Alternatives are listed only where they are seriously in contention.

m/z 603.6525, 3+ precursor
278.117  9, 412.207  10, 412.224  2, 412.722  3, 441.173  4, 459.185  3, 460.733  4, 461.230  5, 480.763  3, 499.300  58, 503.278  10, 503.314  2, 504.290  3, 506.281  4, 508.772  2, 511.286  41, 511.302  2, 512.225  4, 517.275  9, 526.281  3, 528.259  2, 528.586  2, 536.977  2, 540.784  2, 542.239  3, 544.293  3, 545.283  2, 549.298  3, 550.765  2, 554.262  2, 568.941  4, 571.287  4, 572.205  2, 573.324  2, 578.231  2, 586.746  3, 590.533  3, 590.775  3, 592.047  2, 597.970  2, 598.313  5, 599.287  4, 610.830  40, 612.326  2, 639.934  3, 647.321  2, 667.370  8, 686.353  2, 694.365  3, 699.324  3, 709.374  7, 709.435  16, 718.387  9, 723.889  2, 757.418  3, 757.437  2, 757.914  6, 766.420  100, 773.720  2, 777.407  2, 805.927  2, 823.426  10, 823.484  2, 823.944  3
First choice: YNPTLPYHNPIPGGLR
Posterior probability: 99%
Alternatives: -
Formula: C84H125N23O22
Precursor mass error: -0.7 ppm
Backbone bonds with an ion: 10 of 15
Cleavage: one end was not made by the enzyme
Order not fixed by the main ion series: P3-T4, P12-R16
Peaks accounted for:
  278.12 b2
  459.19 b4-NH3
  480.76 y9 2+
  499.30 y5
  511.29 y14 3+
  512.23 PYHN internal
  542.24 b9-NH3 2+
  549.30 y15 3+
  550.77 b9 2+
  571.29 b5-H2O
  590.78 b10-NH3 2+
  597.97 p-NH3 3+
  599.29 b10 2+
  610.83 y11 2+
  647.32 b11-NH3 2+
  667.37 y12 2+
  686.35 b6
  709.37 y13-NH3 2+
  709.44 y7
  757.42 y14-H2O 2+
  757.91 y14-NH3 2+
  766.42 y14 2+
  823.48 y8

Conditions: This sample is of Bos taurus origin. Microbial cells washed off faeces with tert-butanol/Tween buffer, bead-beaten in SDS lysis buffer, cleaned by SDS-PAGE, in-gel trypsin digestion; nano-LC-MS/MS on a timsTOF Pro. Experimental condition: material: feces; setting: rewilded free-ranging herd, forest and coastal foraging; extract: microbial cell protein, in-gel tryptic digest. Proteins were proteolysed with trypsin. Data acquired on timsTOF Pro.